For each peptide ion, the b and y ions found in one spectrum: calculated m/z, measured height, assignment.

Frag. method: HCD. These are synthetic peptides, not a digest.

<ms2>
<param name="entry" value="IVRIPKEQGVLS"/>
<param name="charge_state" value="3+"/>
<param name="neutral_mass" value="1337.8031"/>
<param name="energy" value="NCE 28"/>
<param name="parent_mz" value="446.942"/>
<mz_values>106.050 213.160 219.134 290.202 354.250 369.261 380.714 418.771 482.345 482.801 511.311 560.846 563.833 579.398 617.388 707.493 836.535 964.594 1021.615</mz_values>
<intensity_values>999 220 519 10 20 340 20 70 619 150 480 879 30 80 330 140 80 30 70</intensity_values>
<label>"y1" "b2" "y2" "b5^2+" "b6^2+" "b3" "y7^2+" "b7^2+" "b4" "b8^2+" "b9^2+" "b10^2+" "y10^2+" "b5" "b11^2+" "b6" "b7" "b8" "b9"</label>
</ms2>

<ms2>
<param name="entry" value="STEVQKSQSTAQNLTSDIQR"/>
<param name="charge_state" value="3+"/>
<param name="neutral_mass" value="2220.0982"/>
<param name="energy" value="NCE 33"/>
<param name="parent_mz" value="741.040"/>
<mz_values>175.119 189.087 303.178 318.130 416.262 417.198 531.289 545.257 618.321 638.312 673.352 695.334 719.368 731.368 751.876 760.384 832.452 838.932 888.442 902.961 946.495 952.495 975.474 1074.554 1145.591 1147.559 1246.639 1333.671</mz_values>
<intensity_values>100 160 70 230 210 140 110 50 390 20 20 40 999 50 40 50 330 40 70 20 420 30 30 150 70 50 20 20</intensity_values>
<label>"y1" "b2" "y2" "b3" "y3" "b4" "y4" "b5" "y5" "b12^2+" "b6" "b13^2+" "y6" "y13^2+" "b14^2+" "b7" "y7" "y15^2+" "b8" "y16^2+" "y8" "y17^2+" "b9" "y9" "y10" "b11" "y11" "y12"</label>
</ms2>

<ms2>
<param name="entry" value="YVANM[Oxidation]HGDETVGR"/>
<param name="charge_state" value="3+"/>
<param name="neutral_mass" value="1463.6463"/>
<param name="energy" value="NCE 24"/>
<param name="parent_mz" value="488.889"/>
<mz_values>263.139 435.707 509.225 561.299 566.246 601.765 651.299 733.348 870.406</mz_values>
<intensity_values>120 10 30 10 60 999 150 30 20</intensity_values>
<label>"b2" "y8^2+" "y9^2+" "y5" "y10^2+" "y11^2+" "y12^2+" "y7" "y8"</label>
</ms2>

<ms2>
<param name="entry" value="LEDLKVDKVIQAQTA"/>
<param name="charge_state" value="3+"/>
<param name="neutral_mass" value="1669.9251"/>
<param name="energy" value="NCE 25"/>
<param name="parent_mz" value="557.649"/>
<mz_values>191.103 243.134 319.161 358.161 390.198 471.245 518.257 520.803 577.345 599.340 641.374 657.393 676.893 698.408 714.906 740.922 779.428 791.446 813.435 941.530 1040.599 1153.683</mz_values>
<intensity_values>999 440 40 200 20 110 40 120 140 40 180 10 290 70 130 759 60 320 80 30 40 30</intensity_values>
<label>"y2" "b2" "y3" "b3" "y4" "b4" "y5" "b9^2+" "b10^2+" "b5" "b11^2+" "y12^2+" "b12^2+" "b6" "y13^2+" "b13^2+" "y14^2+" "b14^2+" "b7" "b8" "b9" "b10"</label>
</ms2>

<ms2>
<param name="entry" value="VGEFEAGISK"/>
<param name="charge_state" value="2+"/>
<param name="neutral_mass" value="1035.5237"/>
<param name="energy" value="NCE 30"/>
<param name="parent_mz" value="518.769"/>
<mz_values>147.113 157.097 234.145 286.140 302.669 347.229 376.203 404.250 433.208 440.724 469.235 475.287 604.330 751.398 880.441 937.463</mz_values>
<intensity_values>40 350 230 230 20 30 50 170 30 10 10 310 330 559 280 999</intensity_values>
<label>"y1" "b2" "y2" "b3" "y6^2+" "y3" "y7^2+" "y4" "b4" "y8^2+" "y9^2+" "y5" "y6" "y7" "y8" "y9"</label>
</ms2>

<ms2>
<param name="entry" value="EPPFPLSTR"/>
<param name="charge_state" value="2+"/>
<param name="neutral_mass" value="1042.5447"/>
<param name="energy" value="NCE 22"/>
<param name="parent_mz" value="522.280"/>
<mz_values>227.103 276.167 287.171 363.199 409.232 457.758 476.283 573.336 720.404 817.457</mz_values>
<intensity_values>40 50 60 140 689 60 40 999 50 330</intensity_values>
<label>"b2" "y2" "y5^2+" "y3" "y7^2+" "y8^2+" "y4" "y5" "y6" "y7"</label>
</ms2>

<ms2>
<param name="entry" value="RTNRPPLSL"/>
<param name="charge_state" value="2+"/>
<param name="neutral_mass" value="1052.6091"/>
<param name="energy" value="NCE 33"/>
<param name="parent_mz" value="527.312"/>
<mz_values>132.102 219.134 258.156 372.199 418.248 429.271 461.764 526.324 528.300 682.425 796.468 897.515</mz_values>
<intensity_values>214 514 57 114 157 86 400 999 314 71 185 485</intensity_values>
<label>"y1" "y2" "b2" "b3" "b7^2+" "y4" "b8^2+" "y5" "b4" "y6" "y7" "y8"</label>
</ms2>

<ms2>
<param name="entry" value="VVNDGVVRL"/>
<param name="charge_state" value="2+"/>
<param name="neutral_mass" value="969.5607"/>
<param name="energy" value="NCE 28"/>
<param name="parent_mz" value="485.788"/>
<mz_values>199.144 288.203 313.187 386.719 387.271 428.214 436.253 543.361 658.388 772.431 871.500</mz_values>
<intensity_values>280 40 30 20 80 20 20 210 170 999 100</intensity_values>
<label>"b2" "y2" "b3" "y7^2+" "y3" "b4" "y8^2+" "y5" "y6" "y7" "y8"</label>
</ms2>

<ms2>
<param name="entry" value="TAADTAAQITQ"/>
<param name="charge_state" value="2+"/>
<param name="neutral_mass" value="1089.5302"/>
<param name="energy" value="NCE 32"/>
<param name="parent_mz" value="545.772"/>
<mz_values>147.076 173.092 244.129 248.124 359.156 361.208 460.204 489.267 531.241 602.278 730.337 843.421</mz_values>
<intensity_values>999 270 180 829 160 40 60 30 190 180 180 80</intensity_values>
<label>"y1" "b2" "b3" "y2" "b4" "y3" "b5" "y4" "b6" "b7" "b8" "b9"</label>
</ms2>

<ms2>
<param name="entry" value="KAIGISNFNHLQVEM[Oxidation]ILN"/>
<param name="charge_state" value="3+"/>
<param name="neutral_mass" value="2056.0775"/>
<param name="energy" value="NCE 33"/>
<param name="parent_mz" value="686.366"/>
<mz_values>133.061 200.139 246.145 313.223 370.245 483.329 541.791 570.361 598.333 662.362 684.404 711.896 776.418 831.472 849.935 906.477 945.515 1082.574 1195.658 1323.717</mz_values>
<intensity_values>999 110 320 140 60 160 200 30 290 979 40 589 939 20 639 60 60 60 110 40</intensity_values>
<label>"y1" "b2" "y2" "b3" "b4" "b5" "b10^2+" "b6" "b11^2+" "b12^2+" "b7" "b13^2+" "b14^2+" "b8" "b15^2+" "b16^2+" "b9" "b10" "b11" "b12"</label>
</ms2>

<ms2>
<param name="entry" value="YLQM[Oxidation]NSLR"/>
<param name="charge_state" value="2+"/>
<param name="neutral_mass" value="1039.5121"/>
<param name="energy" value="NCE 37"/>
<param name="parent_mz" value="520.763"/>
<mz_values>175.119 277.155 288.203 375.235 382.690 405.213 439.232 489.278 636.313 764.372 877.456</mz_values>
<intensity_values>390 219 171 219 97 97 49 707 731 999 219</intensity_values>
<label>"y1" "b2" "y2" "y3" "y6^2+" "b3" "y7^2+" "y4" "y5" "y6" "y7"</label>
</ms2>

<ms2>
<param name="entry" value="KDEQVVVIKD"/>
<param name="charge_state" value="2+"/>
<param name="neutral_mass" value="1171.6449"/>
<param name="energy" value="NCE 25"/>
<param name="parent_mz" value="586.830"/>
<mz_values>244.129 262.140 375.224 474.292 520.311 573.361 600.299 699.367 798.436 911.520 929.530 1044.557</mz_values>
<intensity_values>56 666 222 111 56 111 166 222 611 999 111 166</intensity_values>
<label>"b2" "y2" "y3" "y4" "b9^2+" "y5" "b5" "b6" "b7" "b8" "y8" "y9"</label>
</ms2>